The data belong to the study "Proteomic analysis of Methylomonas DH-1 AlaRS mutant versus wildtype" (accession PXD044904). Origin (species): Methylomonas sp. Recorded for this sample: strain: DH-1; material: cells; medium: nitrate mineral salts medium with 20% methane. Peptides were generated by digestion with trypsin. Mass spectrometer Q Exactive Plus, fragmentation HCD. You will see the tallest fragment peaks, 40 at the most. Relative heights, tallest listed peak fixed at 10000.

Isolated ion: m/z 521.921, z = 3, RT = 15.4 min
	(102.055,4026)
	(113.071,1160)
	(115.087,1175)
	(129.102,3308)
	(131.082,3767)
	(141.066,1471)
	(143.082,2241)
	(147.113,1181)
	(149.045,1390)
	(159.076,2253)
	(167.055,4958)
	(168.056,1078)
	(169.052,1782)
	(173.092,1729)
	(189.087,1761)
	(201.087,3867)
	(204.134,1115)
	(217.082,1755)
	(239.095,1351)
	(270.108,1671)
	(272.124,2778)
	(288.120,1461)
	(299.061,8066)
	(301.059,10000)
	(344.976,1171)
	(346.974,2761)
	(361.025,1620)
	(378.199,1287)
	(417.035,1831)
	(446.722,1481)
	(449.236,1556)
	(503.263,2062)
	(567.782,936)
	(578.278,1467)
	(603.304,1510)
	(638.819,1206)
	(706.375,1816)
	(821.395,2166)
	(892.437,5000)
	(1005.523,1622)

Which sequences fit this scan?
ASEAAEIADKEASSGK (confidence 0.99)

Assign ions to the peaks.
102.055 -> imm. E, 129.102 -> y1-H2O, 131.082 -> a2, 141.066 -> b2-H2O, 147.113 -> y1, 159.076 -> b2, 204.134 -> y2, 270.108 -> b3-H2O, 272.124 -> internal EAA, 288.120 -> b3, 378.199 -> y4, 446.722 -> y9^2+, 449.236 -> y5, 503.263 -> y10^2+, 567.782 -> y11^2+, 578.278 -> y6, 603.304 -> y12^2+, 638.819 -> y13^2+, 706.375 -> y7, 821.395 -> y8, 892.437 -> y9, 1005.523 -> y10

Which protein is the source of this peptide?
Chemotaxis protein (A1356_00590, A0A291IJ76, Methylomonas koyamae), residues 364 to 379 (other genes whose proteins hold it: 1).